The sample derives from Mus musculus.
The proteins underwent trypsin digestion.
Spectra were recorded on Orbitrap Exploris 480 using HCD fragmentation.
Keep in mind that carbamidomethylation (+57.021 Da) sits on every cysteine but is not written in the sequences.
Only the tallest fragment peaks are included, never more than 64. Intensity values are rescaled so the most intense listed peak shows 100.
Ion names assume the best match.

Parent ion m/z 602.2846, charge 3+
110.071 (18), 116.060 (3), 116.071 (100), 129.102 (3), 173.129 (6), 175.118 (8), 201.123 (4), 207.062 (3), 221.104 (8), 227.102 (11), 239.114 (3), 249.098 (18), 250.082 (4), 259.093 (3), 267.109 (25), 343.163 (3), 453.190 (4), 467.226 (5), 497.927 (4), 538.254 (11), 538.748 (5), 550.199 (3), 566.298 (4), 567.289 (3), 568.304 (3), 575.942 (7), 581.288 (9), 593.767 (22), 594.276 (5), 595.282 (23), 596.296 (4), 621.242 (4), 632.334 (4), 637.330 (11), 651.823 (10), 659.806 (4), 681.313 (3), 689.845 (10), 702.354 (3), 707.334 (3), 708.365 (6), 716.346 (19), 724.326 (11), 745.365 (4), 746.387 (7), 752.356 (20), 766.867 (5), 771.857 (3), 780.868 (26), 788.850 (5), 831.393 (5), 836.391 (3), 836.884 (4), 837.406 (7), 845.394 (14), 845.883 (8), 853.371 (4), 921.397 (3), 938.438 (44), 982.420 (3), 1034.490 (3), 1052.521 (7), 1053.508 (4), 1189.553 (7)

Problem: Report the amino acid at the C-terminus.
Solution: Proline, i.e. P.

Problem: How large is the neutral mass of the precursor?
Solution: 1803.832 Da = 3 × (m/z − 1.00728).

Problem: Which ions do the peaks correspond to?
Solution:
  116.071 y(1) +P
  201.123 b(2) +LS
  595.282 b(5) +QEH
  708.365 b(6) +L
  837.406 b(7) +E
  1189.553 b(10) +SQH
  651.823 b(11)^2 +L
  716.346 b(12)^2 +E
  780.868 b(13)^2 +E
  845.394 b(14)^2 +E
  227.102 y(2)-H2O
  1034.490 b(9)-H2O
  707.334 b(12)-H2O^2
  771.857 b(13)-H2O^2
  836.391 b(14)-H2O^2
  836.884 b(14)-NH3^2
  173.129 a(2)
  567.289 a(5)
  239.114 int EH-CO
  249.098 int EH-H2O
  259.093 int EE
  267.109 int EH
  467.226 int HLES
  110.071 imm H

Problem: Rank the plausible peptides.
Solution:
1) LSQEHLESQHLEEEP	99%

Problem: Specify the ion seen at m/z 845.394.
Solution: Peak at m/z 845.394, assigned b(14)^2: the first 14 residues (LSQEHLESQHLEEE), charge 2+.